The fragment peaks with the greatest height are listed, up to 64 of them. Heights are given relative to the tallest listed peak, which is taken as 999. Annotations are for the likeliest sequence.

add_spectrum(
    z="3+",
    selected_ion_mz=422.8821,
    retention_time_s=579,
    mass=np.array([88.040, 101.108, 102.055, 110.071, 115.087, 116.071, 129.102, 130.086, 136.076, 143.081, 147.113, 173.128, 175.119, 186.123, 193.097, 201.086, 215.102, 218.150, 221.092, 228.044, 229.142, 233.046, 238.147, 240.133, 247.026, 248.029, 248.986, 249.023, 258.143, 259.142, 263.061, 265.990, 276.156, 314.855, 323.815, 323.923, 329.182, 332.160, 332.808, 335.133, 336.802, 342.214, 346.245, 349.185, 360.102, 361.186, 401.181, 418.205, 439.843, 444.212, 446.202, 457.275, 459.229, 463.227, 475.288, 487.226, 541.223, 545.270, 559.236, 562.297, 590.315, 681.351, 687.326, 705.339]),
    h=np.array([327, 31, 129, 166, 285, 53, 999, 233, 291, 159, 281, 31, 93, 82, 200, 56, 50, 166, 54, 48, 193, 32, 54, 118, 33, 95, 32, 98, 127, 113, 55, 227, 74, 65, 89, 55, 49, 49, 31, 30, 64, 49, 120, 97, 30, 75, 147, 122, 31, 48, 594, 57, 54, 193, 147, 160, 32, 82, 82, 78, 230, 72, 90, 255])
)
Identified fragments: y1 +K at 147.113, y2 +A at 218.150, y3 +K at 346.245, y4 +E at 475.288, y4 2+ at 238.147, y5 +D at 590.315, y6 +N[Deamidated] at 705.339, b2 +KG at 186.123, b3 +Y at 349.185, b4 +N at 463.227, b5 +V at 562.297, y1-H2O at 129.102, y1-NH3 at 130.086, y4-H2O at 457.275, y4-H2O 2+ at 229.142, y6-H2O at 687.326, b3-NH3 at 332.160, b4-NH3 at 446.202, b5-NH3 at 545.270, a1 at 101.108, int(GY-CO) at 193.097, int(VN[Deamidated]) at 215.102, int(GY) at 221.092, int(EK-H2O) at 240.133, int(EK) at 258.143, int(EKA) at 329.182, int(GYN) at 335.133, int(N[Deamidated]DE) at 360.102, int(DEKA) at 444.212, D immonium at 88.040, E immonium at 102.055, Y immonium at 136.076
First choice: KGYNVN[Deamidated]DEKAK (confident)
Modified residues: deamidation on N6
Elemental formula: C54H87N15O20
Theoretical neutral mass: 1265.6252 Da
Precursor error: -0.6 ppm
Backbone bonds with an ion: 9 of 10
Protein match: Brain acid soluble protein 1 (BASP1, P80723)
Taxon: Homo sapiens
Order not shown by the fragments: K1-G2

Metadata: This sample is of Homo sapiens origin. Sample conditions: material: brain tissue, Brodmann area 39; extract: sarkosyl-insoluble fraction; clinical group: corticobasal degeneration. Peptides were produced with trypsin as the protease. Tandem mass spectra were obtained on Q Exactive HF by means of HCD fragmentation.